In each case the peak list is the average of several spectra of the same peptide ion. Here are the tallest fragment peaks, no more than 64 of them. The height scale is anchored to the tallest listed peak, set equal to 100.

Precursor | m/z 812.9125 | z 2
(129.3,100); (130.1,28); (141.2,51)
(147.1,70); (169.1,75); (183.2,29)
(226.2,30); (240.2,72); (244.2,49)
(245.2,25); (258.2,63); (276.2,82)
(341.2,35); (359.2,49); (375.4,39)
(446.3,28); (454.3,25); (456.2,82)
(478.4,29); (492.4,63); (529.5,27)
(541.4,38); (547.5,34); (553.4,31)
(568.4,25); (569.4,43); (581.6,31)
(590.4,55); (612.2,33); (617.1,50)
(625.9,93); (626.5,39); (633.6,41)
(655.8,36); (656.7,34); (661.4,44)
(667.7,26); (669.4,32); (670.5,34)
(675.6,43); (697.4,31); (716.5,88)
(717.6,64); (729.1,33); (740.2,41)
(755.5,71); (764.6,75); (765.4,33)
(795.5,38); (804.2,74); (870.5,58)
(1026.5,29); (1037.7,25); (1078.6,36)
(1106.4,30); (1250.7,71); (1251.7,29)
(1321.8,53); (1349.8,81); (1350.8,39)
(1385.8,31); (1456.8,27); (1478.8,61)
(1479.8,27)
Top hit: PAATEERPPETAVEK
Est. probability: 0.99
Modifications: none
Molecular formula: C69H113N19O26
Theoretical neutral mass: 1623.8104 Da
Intensity explained: 42%
Cleavages seen: 11 of 14
Peaks accounted for:
147.1 → y1
276.2 → y2
375.4 → y3
446.3 → y4
547.5 → y5
870.5 → y8
1026.5 → y9
1385.8 → y12
1456.8 → y13
729.1 → y13++
764.6 → y14++
169.1 → b2
240.2 → b3
341.2 → b4
755.5 → b7
1078.6 → b10
1250.7 → b12
1349.8 → b13
1478.8 → b14
141.2 → a2
804.2 → p-H2O++
1251.7 → b12 iso1
1350.8 → b13 iso1
1479.8 → b14 iso1

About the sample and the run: The origin of the sample is Zea mays. The technique used to fragment the peptides was HCD. Fragment masses are of low resolution, good to about 0.5 m/z.